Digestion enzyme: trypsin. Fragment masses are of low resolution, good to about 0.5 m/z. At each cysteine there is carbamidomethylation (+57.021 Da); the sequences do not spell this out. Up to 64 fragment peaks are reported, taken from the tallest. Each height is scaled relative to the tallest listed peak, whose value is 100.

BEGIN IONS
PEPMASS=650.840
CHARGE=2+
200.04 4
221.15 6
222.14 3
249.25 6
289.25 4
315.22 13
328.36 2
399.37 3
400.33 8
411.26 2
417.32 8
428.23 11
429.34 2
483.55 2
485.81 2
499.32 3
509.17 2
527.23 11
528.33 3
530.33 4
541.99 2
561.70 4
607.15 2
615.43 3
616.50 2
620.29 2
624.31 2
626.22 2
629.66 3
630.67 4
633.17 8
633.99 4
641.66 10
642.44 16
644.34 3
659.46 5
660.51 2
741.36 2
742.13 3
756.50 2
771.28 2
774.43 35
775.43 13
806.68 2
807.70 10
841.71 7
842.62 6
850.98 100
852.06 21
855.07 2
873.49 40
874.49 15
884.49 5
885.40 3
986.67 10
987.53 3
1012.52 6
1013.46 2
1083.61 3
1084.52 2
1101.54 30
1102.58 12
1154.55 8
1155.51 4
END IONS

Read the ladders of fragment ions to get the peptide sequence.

The precursor at m/z 650.840 with charge 2+ has a neutral mass of 1299.665 Da.

From the C-terminus, the y series, with water plus one proton (19.018) as its origin:
y ion 289.25: +270.23 = a gap that could be N + R
y ion 417.32: +128.07 = K/Q
y ion 530.33: +113.01 = L/I
y ion 659.46: +129.13 = E
y ion 774.43: +114.97 = D
y ion 873.49: +99.06 = V
y ion 986.67: +113.18 = L/I
y ion 1101.54: +114.87 = D
Remainder from the last y ion to MH+: 199.13 = a gap that could be A + K/Q

Starting from a proton (1.007), the b series reads from the N-terminus:
b ion 315.22: +314.21 = a gap that could be K/Q + W
b ion 428.23: +113.01 = L/I
b ion 527.23: +99.00 = V
b ion 771.28: +244.05 = a gap that could be D + E, or F + P, or L/I + M, or M(+15.99) + P
b ion 884.49: +113.21 = L/I
b ion 1012.52: +128.03 = K/Q
b ion 1154.55: +142.03 = perhaps A + A
Remaining mass between the last b ion and MH+ - H2O: 128.11 = K/Q

The steps fix [199.13]DLVDEL(K/Q)[142.03](K/Q), where a mass stands for residues that they leave open. L = Leu or Ile.

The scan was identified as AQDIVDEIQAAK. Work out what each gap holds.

The gap of 199.13 is AQ, calculated 199.096.
The gap of 142.03 is AA, calculated 142.074.
Its calculated mass is 1299.667 Da, and the precursor gives 1299.665.

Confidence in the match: 99%
Fragment annotation: 289.25 [y3+] | 315.22 [b3+] | 399.37 [y4-H2O+] | 411.26 [b4-NH3+] | 417.32 [y4+] | 428.23 [b4+] | 429.34 [b4+ iso1] | 499.32 [a5+] | 509.17 [b5-H2O+] | 527.23 [b5+] | 528.33 [b5+ iso1] | 530.33 [y5+] | 615.43 [y11++] | 624.31 [b6-H2O+] | 641.66 [parent-H2O++] | 659.46 [y6+] | 660.51 [y6+ iso1] | 771.28 [b7+] | 774.43 [y7+] | 775.43 [y7+ iso1] | 873.49 [y8+] | 874.49 [y8+ iso1] | 884.49 [b8+] | 885.40 [b8+ iso1] | 986.67 [y9+] | 987.53 [y9+ iso1] | 1012.52 [b9+] | 1013.46 [b9+ iso1] | 1101.54 [y10+] | 1102.58 [y10+ iso1] | 1154.55 [b11+] | 1155.51 [b11+ iso1]